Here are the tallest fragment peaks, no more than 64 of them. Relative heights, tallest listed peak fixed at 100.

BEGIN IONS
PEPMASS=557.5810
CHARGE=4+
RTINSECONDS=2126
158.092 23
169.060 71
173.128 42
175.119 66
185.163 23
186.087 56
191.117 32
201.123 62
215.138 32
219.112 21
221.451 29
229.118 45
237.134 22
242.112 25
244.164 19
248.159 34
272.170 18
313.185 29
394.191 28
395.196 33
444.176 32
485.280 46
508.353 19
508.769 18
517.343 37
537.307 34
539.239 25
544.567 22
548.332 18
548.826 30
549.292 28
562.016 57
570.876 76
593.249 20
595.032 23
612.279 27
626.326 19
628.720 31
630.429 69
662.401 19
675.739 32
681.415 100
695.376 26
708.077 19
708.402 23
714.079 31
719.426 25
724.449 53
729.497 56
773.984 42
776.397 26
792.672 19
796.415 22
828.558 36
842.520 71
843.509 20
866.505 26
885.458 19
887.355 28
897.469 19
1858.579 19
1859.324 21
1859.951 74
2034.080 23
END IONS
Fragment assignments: 158.092 = a2, 169.060 = b2-NH3, 186.087 = b2, 313.185 = internal-PSK, 517.343 = y4, 562.016 = y15^3+, 570.876 = y10^2+, 595.032 = y16^3+, 628.720 = y17^3+, 630.429 = y5, 662.401 = y18^3+, 681.415 = y19^3+, 719.426 = y20^3+, 724.449 = y13^2+, 729.497 = y6, 773.984 = y14^2+, 828.558 = y7, 842.520 = y15^2+
Assignment: ANGTTVHVGIHPSKVVITRLK
Assignment confidence: near certain, 99%
Modifications: none | Molecular formula: C99H171N31O27 | Calculated mass: 2226.2961 Da | Intensity explained: 40% | Neutral mass: 2226.295 Da | Residues the ladder does not order: G9-H11, P12-K14, T18-K21

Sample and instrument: Origin (species): Homo sapiens. The study asks which proteins interact with the previously uncharacterised protein CYYR1. HEK293 cells were transfected with GFP-CYYR1 or GFP alone, and lysates were purified on GFP-Trap resin and compared by label-free quantitative proteomics, with five biological replicates per condition. Sample details: strain: HEK293; material: cell lysate; extract: GFP-Trap affinity pull-down. Protease for the digest: trypsin. Instrument = Q Exactive HF-X; fragmentation = HCD.